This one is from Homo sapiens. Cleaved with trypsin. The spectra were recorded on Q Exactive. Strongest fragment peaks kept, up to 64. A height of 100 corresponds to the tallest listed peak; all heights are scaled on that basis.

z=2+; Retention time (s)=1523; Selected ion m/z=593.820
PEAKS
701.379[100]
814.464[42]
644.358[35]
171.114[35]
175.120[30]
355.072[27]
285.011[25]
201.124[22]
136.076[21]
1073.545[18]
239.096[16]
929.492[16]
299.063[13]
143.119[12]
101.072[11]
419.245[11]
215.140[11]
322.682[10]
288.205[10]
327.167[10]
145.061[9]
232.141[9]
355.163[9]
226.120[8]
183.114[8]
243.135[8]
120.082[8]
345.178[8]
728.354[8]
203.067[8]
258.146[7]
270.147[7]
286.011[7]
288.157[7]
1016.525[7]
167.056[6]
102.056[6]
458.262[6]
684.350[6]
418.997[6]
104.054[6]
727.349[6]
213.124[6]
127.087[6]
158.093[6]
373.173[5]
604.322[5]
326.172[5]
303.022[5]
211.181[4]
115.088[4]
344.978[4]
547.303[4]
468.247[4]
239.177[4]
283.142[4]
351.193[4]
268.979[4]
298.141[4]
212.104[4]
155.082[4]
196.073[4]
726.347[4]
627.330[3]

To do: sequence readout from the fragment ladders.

The precursor has m/z 593.820 and charge 2+, which gives a neutral mass of 1185.625 Da.

y series, C-terminal residue first, counted from water plus a proton (19.018):
y1 175.120: +156.102 = R
y2 288.205: +113.085 = L/I
y3 419.245: +131.040 = M
y4 547.303: +128.058 = Q
y5 644.358: +97.055 = P
y6 701.379: +57.021 = G
y7 814.464: +113.085 = L/I
y8 929.492: +115.028 = D
y9 1016.525: +87.033 = S
y10 1073.545: +57.020 = G
Gap from the last y ion to MH+: 113.09 = L/I

Stepping through the b ions from the N-terminus, beginning from a proton (1.007):
b2 171.114: +170.107 = a gap that may be A + V, or G + L/I (this step gives no order)
b3 258.146: +87.032 = S
b4 373.173: +115.027 = D

LGSDLGPQMLR, calculated mass 1185.618 Da, is the peptide that was matched. These steps cannot tell L from I.

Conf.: 99%
Ions assigned:
101.072: imm. Q
104.054: imm. M
127.087: internal GP-CO
143.119: a2
145.061: internal GS
155.082: internal GP
158.093: y1-NH3
171.114: b2
175.120: y1
203.067: internal SD
226.120: internal PQ
258.146: b3
283.142: internal GPQ
288.205: y2
322.682: y5^2
345.178: a4
351.193: y6^2
355.163: b4-H2O
373.173: b4
419.245: y3
468.247: b5-H2O
547.303: y4
627.330: y5-NH3
644.358: y5
684.350: y6-NH3
701.379: y6
814.464: y7
929.492: y8
1016.525: y9
1073.545: y10